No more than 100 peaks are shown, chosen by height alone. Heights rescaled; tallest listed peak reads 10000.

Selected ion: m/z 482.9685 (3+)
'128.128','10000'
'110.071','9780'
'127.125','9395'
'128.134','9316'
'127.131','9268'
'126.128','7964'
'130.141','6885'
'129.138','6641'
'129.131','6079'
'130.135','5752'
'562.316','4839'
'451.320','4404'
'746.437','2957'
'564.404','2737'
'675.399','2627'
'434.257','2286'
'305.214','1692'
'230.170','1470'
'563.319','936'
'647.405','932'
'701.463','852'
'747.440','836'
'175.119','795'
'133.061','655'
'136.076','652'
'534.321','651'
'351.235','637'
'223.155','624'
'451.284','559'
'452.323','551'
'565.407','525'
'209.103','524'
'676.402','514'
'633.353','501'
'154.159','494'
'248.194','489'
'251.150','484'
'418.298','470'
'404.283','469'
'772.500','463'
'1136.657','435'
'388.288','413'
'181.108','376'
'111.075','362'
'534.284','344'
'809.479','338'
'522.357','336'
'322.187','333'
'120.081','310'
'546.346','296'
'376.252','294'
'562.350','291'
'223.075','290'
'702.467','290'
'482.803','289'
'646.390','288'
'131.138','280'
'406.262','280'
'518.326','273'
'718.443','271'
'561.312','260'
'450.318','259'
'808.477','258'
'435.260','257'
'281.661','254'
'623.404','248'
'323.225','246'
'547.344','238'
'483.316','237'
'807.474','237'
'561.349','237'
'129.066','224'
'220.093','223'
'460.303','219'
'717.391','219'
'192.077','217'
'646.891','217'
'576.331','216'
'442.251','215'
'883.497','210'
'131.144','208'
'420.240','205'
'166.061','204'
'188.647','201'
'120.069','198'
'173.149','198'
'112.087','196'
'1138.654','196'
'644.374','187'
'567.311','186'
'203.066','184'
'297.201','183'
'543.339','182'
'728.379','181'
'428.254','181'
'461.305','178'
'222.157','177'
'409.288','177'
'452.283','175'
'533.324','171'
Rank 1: (+304.21)-EQIAHLK(+304.21) 99%
Modifications: a TMTpro tag on the N-terminus and a TMTpro tag on K7 | Intensity explained: 86% | Cleavages seen: 6 of 6 | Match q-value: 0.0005 | Protein match: Zinc fingers and homeoboxes protein 2 (ZHX2, Q9Y6X8) | Location: 449-455 | Protein's organism: Homo sapiens | Precursor neutral mass: 1445.884 Da | Residues the ladder does not order: none
Ion assignments:
| m/z | ion |
|---|---|
| 110.071 | immonium H |
| 111.075 | immonium H iso1 |
| 126.128 | reporter |
| 127.125 | reporter |
| 127.131 | reporter |
| 128.128 | reporter |
| 128.134 | reporter |
| 129.131 | reporter |
| 129.138 | reporter |
| 130.135 | reporter |
| 130.141 | reporter |
| 131.138 | reporter |
| 131.144 | reporter |
| 181.108 | internal-AH-CO |
| 209.103 | internal-AH |
| 223.155 | internal-HL-CO |
| 251.150 | internal-HL |
| 305.214 | whole tag |
| 322.187 | internal-IAH |
| 351.235 | y3^2+ |
| 406.262 | a1 |
| 434.257 | b1 |
| 435.260 | b1 iso1 |
| 442.251 | b5^2+ |
| 451.320 | y1 |
| 452.323 | y1 iso1 |
| 534.321 | a2 |
| 562.316 | b2 |
| 563.319 | b2 iso1 |
| 564.404 | y2 |
| 565.407 | y2 iso1 |
| 647.405 | a3 |
| 675.399 | b3 |
| 676.402 | b3 iso1 |
| 701.463 | y3 |
| 702.467 | y3 iso1 |
| 718.443 | a4 |
| 746.437 | b4 |
| 747.440 | b4 iso1 |
| 772.500 | y4 |
| 883.497 | b5 |

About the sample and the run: Organism of origin: Homo sapiens. The protease here was trypsin. Recorded with HCD fragmentation (instrument: Orbitrap Exploris 480).